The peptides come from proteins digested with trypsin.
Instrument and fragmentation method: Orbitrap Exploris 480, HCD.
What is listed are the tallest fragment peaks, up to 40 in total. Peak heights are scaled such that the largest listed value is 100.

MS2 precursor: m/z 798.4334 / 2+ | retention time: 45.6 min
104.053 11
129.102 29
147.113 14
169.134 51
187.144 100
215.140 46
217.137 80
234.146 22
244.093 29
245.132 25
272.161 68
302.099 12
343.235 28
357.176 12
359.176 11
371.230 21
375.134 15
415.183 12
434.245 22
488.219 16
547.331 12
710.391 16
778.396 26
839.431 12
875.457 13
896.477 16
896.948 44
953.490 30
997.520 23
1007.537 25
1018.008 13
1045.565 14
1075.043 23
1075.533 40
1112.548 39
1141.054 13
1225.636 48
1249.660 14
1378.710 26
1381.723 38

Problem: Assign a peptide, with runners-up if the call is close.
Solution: TLGVIDTWYLGMVK 99%

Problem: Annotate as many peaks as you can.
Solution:
104.053 immonium M
129.102 y1-H2O
147.113 y1
187.144 a2
215.140 b2
272.161 b3
343.235 a4
371.230 b4
434.245 y4
547.331 y5
710.391 y6
896.477 y7
997.520 y8
1112.548 y9
1225.636 y10
1381.723 y12

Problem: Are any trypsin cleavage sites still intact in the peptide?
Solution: Missed sites: 0.

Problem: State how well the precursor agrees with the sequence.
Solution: Using the theoretical m/z of 798.4287, one obtains an error of +5.9 ppm.

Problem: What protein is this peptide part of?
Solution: F420-non-reducing hydrogenase subunit alpha (vhuA, Q6LWL5, Methanococcus maripaludis), residues 215 to 228.

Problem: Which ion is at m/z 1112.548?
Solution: It is y9 at m/z 1112.548: the last 9 residues (DTWYLGMVK), charge 1+.